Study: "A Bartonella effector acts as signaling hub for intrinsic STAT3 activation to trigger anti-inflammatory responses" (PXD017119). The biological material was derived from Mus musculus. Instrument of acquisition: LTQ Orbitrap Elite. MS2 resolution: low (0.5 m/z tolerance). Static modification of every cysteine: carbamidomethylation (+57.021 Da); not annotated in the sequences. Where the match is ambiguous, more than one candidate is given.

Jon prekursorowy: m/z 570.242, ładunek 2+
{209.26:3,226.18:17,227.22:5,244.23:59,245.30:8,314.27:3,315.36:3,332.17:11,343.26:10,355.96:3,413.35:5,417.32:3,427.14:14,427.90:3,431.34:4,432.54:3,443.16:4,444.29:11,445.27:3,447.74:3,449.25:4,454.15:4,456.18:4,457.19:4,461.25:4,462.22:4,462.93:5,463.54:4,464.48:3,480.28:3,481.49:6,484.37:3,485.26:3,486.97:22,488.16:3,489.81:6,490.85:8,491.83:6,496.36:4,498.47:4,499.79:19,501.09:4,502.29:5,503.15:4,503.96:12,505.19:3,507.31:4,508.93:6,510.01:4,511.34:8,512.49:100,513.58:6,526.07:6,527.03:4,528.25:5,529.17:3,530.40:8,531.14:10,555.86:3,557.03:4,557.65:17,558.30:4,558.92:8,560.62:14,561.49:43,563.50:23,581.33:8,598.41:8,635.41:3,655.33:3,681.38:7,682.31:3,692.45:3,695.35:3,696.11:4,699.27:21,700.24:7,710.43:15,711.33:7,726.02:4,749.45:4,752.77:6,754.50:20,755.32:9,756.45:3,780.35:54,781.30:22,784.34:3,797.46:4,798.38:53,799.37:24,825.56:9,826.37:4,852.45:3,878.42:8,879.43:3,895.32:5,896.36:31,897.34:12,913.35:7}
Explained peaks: 244.23 = y2 | 343.26 = y3 | 444.29 = y4 | 581.33 = y5 | 710.43 = y6 | 825.56 = y7 | 486.97 = y8^2 | 896.36 = b7 | 226.18 = y2-18 | 692.45 = y6-18 | 332.17 = b3-98 | 461.25 = b4-98 | 598.41 = b5-98 | 699.27 = b6-98 | 798.38 = b7-98 | 878.42 = b7-18 | 561.49 = prec-18^2 | 445.27 = y4 isotope | 700.24 = b6-98 isotope | 711.33 = y6 isotope | 799.37 = b7-98 isotope | 826.37 = y7 isotope | 879.43 = b7-18 isotope | 897.34 = b7 isotope
Suggested sequence: S(ph)FDEHTVPK
Chance of being right: 99%
Close rivals: none found
Modifications: phosphorylation on S1
Formula: C47H71N12O19P
Theoretical neutral mass: 1138.4696 Da
Share of listed intensity explained: 40%
Organism: Mus musculus
Observed mass: 1138.469 Da